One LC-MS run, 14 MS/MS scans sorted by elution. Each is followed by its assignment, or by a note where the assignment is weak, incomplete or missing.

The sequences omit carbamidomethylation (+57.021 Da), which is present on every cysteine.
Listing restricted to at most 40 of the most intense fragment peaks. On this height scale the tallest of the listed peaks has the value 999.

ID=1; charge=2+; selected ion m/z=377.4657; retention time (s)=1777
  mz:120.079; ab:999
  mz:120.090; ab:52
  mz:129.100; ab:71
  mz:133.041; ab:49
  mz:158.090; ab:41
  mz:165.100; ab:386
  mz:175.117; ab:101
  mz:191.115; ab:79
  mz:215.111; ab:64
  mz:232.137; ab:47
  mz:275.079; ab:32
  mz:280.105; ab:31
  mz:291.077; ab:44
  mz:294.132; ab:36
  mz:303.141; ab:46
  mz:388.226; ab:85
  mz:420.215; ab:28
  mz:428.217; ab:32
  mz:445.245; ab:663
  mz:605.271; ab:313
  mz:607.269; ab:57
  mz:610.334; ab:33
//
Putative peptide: no confident match

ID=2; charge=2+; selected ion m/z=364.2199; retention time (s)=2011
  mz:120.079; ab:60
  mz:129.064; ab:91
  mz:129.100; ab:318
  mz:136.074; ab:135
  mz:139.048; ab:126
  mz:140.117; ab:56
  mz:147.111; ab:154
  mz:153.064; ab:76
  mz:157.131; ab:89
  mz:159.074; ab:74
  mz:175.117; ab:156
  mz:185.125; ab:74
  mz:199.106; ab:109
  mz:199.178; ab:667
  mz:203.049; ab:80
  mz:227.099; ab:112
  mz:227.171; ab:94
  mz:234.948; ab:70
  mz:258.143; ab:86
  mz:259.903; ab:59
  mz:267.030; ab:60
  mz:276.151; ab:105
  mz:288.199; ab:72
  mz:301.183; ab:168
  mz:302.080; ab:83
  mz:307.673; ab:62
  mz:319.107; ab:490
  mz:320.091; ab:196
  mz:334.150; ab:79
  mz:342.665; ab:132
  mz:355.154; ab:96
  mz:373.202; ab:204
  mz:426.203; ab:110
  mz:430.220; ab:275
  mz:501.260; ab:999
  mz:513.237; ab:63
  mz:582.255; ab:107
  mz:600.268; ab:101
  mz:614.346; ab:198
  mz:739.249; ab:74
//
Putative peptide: no peptide assigned

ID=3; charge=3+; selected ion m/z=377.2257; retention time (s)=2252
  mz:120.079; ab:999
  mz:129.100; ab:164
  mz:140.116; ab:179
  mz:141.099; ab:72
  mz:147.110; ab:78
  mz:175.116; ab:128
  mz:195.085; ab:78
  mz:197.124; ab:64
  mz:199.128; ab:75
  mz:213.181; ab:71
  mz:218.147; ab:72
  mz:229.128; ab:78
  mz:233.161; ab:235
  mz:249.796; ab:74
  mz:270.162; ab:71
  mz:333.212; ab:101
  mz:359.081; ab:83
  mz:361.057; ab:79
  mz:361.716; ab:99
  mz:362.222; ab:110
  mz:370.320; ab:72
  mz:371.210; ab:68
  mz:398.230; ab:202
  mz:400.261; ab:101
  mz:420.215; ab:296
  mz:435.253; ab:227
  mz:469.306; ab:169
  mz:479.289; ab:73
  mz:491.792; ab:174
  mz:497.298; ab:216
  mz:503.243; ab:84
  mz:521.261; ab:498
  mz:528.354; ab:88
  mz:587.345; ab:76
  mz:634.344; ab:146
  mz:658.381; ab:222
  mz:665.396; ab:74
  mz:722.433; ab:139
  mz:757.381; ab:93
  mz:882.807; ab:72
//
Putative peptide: FLFGHKRPK
Match confidence: secure, 99%
Alternative assignments: none found
Mods: none; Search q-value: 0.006; Stretches of unproven order: R7-P8
Annotation:
ion	m/z
imm(F)	120.08
y1-H2O	129.10
y1	147.11
a2	233.16
y5^2	333.21
y6^2	361.72
y3	400.26
y7^2	435.25
y8^2	491.79
y4	528.35
y6	722.43

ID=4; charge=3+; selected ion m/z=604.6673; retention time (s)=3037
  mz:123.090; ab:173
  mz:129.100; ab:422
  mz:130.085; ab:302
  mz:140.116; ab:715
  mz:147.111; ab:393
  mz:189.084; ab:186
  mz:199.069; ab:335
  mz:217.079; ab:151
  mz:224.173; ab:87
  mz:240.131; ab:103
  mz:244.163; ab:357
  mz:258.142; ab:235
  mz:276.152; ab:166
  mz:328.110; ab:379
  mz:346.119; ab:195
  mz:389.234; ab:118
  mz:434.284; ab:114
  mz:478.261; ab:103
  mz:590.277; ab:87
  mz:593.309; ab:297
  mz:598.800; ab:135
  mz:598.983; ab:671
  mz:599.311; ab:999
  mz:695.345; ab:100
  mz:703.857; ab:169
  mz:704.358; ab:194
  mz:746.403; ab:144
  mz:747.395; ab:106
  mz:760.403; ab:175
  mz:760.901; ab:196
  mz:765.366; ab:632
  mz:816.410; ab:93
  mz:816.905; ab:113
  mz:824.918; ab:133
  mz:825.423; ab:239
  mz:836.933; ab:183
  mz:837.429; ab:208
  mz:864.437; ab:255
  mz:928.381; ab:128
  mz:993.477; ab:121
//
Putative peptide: none found

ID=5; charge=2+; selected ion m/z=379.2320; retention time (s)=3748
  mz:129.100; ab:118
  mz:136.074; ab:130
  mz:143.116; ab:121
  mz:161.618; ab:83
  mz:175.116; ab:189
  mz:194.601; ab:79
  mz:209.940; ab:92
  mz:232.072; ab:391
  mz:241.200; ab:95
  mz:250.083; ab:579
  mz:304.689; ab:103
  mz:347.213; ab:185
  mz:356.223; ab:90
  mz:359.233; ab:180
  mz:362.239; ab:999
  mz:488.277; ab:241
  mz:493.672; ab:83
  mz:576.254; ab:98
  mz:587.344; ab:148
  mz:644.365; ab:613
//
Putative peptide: LGVEALR
Match confidence: probable, 95%
Alternative assignments: none found
Mods: none; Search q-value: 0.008; Stretches of unproven order: A5-L6
Annotation:
ion	m/z
a2	143.12
y1	175.12
y3	359.23
y4	488.28
y5	587.34
y6	644.37

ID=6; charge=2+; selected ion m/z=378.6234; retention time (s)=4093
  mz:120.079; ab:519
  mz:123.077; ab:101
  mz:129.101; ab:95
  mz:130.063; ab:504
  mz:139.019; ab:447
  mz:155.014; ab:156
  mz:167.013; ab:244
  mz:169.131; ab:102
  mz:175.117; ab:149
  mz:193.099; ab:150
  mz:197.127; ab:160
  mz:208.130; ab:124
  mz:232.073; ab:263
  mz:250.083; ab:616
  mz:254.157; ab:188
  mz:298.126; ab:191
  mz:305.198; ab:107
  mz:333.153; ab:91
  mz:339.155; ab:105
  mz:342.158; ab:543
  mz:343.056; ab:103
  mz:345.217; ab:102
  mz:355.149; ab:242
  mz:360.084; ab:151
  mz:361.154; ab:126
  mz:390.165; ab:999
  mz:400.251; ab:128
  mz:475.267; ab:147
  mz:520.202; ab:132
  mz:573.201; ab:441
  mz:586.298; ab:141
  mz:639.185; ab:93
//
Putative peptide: no reliable match

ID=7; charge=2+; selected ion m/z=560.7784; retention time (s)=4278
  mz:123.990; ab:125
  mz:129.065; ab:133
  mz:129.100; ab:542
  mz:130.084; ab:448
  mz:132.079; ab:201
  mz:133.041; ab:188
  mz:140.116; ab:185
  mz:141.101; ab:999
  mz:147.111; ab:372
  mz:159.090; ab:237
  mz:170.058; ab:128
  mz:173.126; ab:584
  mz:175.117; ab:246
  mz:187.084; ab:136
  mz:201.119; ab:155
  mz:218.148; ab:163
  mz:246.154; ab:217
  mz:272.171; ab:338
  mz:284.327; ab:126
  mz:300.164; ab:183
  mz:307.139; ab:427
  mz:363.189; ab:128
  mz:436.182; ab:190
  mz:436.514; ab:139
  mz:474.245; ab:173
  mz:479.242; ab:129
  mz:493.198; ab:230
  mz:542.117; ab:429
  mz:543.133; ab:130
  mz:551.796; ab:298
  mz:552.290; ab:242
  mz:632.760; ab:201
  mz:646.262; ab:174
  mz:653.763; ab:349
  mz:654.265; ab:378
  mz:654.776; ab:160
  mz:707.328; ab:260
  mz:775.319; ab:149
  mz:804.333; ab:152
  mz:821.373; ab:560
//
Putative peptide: LWNTLGECK
Match confidence: probable, 95%
Alternative assignments: none found
Mods: only the fixed ones; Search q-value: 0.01; Stretches of unproven order: L1-W2, T4-L5
Annotation:
ion	m/z
y1-H2O	129.10
y1-NH3	130.08
imm(C(cam))	133.04
y1	147.11
imm(W)	159.09
a2	272.17
b2	300.16
y2	307.14
y3	436.18
y4	493.20
y6	707.33
y7-NH3	804.33
y7	821.37

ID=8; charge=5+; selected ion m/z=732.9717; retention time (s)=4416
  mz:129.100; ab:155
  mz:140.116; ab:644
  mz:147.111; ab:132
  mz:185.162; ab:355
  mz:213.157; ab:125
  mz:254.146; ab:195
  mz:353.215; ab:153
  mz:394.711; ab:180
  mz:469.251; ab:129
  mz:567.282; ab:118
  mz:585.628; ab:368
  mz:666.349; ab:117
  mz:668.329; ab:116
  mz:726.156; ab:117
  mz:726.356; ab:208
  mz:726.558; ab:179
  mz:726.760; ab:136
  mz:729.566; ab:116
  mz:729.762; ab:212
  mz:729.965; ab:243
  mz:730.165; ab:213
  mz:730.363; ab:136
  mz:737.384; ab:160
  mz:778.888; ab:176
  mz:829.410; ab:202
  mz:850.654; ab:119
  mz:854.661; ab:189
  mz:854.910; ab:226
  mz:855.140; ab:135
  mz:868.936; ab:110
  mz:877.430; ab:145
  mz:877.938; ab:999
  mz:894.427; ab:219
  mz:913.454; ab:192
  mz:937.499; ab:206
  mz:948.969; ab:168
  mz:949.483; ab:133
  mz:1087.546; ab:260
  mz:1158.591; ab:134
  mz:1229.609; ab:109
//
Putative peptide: unidentified

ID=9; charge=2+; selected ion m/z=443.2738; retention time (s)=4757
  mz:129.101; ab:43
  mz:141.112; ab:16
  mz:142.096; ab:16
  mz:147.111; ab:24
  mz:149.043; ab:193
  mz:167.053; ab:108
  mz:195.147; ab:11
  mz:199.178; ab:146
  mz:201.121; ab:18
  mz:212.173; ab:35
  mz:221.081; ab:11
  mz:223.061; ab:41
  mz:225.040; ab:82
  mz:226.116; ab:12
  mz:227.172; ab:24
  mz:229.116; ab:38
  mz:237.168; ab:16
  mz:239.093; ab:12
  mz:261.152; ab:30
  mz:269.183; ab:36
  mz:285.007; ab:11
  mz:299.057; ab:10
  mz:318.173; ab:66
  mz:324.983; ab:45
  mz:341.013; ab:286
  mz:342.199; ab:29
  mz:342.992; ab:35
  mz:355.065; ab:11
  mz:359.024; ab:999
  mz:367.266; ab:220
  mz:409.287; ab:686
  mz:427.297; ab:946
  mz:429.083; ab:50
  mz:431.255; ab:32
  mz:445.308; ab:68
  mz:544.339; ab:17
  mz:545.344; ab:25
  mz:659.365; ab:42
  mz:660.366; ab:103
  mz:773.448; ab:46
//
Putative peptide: IIDLIGNK
Match confidence: probable, 85%
Alternative assignments: something else (outside chance, 15%)
Mods: none; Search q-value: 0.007; Stretches of unproven order: none
Annotation:
ion	m/z
y1-H2O	129.10
y1	147.11
a2	199.18
b2	227.17
y2	261.15
y3	318.17
b3	342.20
y4	431.26
y5	544.34
y6	659.37

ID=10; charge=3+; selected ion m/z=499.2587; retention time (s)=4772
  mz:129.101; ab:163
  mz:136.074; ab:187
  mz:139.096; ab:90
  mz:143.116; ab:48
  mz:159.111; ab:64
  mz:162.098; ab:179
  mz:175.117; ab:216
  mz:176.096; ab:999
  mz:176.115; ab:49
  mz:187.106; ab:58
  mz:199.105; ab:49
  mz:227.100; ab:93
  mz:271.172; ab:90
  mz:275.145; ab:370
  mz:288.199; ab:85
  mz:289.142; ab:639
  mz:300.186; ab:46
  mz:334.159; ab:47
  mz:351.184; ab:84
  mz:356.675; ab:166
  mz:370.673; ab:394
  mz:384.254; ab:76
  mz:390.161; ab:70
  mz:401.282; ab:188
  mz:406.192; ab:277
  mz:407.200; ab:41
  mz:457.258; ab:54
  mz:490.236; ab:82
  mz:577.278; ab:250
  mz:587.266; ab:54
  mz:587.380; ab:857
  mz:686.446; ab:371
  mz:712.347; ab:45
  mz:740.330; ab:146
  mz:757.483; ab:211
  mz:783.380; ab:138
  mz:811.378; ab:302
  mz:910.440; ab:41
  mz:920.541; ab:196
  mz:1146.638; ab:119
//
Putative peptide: none found

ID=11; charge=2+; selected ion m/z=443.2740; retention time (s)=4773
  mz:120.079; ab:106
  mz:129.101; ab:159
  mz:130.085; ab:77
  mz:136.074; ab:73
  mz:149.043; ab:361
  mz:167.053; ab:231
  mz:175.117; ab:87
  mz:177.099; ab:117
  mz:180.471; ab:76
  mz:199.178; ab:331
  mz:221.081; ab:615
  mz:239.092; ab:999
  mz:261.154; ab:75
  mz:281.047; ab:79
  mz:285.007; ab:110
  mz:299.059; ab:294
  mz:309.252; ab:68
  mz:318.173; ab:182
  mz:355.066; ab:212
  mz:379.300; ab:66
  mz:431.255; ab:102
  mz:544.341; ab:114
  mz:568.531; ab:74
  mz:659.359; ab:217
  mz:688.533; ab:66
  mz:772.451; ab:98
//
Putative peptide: IIDLIGNK
Match confidence: probable, 95%
Alternative assignments: none found
Mods: none; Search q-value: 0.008; Stretches of unproven order: N7-K8
Annotation:
ion	m/z
y1-H2O	129.10
y1-NH3	130.09
a2	199.18
y2	261.15
y3	318.17
y4	431.26
y5	544.34
y6	659.36
y7	772.45

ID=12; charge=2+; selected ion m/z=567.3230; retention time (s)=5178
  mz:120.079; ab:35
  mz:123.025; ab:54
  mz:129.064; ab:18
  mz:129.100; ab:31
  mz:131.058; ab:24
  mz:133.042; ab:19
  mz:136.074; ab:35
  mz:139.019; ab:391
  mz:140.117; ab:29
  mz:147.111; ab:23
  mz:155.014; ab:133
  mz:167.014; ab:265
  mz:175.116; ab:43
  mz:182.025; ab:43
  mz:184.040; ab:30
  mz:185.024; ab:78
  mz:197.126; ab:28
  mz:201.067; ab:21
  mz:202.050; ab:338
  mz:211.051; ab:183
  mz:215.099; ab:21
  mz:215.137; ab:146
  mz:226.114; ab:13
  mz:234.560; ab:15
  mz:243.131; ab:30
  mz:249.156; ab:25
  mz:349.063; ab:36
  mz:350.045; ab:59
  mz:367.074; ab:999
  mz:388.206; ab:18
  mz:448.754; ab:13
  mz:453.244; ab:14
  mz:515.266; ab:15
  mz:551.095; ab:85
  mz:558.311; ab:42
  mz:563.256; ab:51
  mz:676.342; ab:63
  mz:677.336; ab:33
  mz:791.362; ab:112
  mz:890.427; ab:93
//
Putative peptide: no reliable match

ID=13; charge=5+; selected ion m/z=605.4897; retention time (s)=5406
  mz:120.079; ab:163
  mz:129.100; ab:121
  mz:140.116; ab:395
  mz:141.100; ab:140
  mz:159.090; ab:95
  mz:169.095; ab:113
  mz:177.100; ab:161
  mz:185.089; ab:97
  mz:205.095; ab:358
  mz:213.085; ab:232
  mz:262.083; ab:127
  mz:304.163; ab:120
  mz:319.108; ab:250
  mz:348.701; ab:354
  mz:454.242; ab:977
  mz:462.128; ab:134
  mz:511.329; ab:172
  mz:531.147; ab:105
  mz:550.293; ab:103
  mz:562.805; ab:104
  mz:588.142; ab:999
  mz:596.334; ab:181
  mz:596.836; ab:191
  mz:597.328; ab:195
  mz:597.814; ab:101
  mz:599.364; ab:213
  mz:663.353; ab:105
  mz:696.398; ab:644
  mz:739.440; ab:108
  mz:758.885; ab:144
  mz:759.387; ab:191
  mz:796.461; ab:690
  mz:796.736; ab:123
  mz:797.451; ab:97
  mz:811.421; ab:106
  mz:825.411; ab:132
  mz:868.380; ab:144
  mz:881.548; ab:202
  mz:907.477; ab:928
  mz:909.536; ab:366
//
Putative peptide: unknown

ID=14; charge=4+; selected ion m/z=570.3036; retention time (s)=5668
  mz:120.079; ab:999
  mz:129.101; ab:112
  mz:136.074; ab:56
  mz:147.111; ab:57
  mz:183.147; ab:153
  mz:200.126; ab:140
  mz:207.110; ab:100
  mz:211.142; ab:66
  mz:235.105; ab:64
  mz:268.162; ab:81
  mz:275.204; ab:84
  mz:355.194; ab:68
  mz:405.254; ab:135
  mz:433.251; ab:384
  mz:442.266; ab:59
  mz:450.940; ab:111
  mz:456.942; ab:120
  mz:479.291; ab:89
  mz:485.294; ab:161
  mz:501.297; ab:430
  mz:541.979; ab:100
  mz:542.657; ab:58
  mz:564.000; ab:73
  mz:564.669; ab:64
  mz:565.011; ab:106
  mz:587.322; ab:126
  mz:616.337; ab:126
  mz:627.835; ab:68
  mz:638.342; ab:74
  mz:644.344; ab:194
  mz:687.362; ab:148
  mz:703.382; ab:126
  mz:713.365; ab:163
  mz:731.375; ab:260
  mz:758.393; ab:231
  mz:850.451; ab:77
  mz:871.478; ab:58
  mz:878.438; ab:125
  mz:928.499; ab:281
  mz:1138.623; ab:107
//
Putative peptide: RLYPGGSFFDPLGLAADPEKK
Match confidence: secure, 99%
Alternative assignments: none found
Mods: none; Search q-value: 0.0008; Stretches of unproven order: R1-Y3, P4-G5, F9-D10, P11-L12, A16-D17, P18-E19
Annotation:
ion	m/z
imm(F)	120.08
y1-H2O	129.10
imm(Y)	136.07
y1	147.11
internal-PL-CO	183.15
internal-SF-CO	207.11
internal-PL	211.14
internal-SF	235.11
internal-PLG	268.16
y2	275.20
internal-PEK	355.19
a3	405.25
b3	433.25
y4	501.30
b5	587.32
b6	644.34
y6	687.36
a7	703.38
b7-H2O	713.37
b7	731.38
y7	758.39
a8	850.45
y8	871.48
b8	878.44
y9	928.50
y11	1138.62

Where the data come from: Experimental condition: organism: Nicotiana benthamiana. Digestion of the proteins employed trypsin. Setup: Orbitrap Exploris 480, HCD.